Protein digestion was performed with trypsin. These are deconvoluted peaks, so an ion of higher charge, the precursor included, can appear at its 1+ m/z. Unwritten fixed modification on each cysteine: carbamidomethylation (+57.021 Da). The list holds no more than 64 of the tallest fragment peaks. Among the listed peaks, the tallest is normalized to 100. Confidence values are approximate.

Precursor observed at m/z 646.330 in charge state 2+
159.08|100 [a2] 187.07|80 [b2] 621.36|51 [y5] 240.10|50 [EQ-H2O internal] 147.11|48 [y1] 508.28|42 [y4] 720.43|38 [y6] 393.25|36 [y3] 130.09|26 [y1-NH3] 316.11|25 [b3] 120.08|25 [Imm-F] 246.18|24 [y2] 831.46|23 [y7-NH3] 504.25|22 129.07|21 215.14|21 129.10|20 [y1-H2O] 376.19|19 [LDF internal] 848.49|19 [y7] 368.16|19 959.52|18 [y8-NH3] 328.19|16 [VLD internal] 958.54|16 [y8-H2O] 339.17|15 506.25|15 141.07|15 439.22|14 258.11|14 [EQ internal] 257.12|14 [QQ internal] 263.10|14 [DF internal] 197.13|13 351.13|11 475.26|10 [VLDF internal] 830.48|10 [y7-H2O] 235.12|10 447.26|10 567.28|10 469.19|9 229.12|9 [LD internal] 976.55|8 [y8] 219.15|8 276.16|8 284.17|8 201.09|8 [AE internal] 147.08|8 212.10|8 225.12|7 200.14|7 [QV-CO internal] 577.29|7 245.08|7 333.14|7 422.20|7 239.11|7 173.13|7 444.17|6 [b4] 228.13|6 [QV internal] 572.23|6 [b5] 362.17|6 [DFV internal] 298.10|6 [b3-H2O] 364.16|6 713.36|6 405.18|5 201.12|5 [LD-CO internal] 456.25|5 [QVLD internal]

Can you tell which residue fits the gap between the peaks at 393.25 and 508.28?
The gap comes to 115.03. The residue that fits is aspartate (D), residue mass 115.03.

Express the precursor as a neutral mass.
First m/z − 1.00728, then × 2: 1290.645 Da.

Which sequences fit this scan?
{"DAEQQVLDFVK": 0.99}

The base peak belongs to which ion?
m/z 159.08 is labelled a2, which refers to the first 2 residues (DA), charge 1+, minus CO.

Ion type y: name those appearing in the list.
y1, y2, y3, y4, y5, y6, y7 and y8.

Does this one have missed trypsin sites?
The peptide contains none.

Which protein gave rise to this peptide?
Probable oligoribonuclease (LOC118276273, A0A2H1VBG2, Spodoptera frugiperda), residues 117 to 127.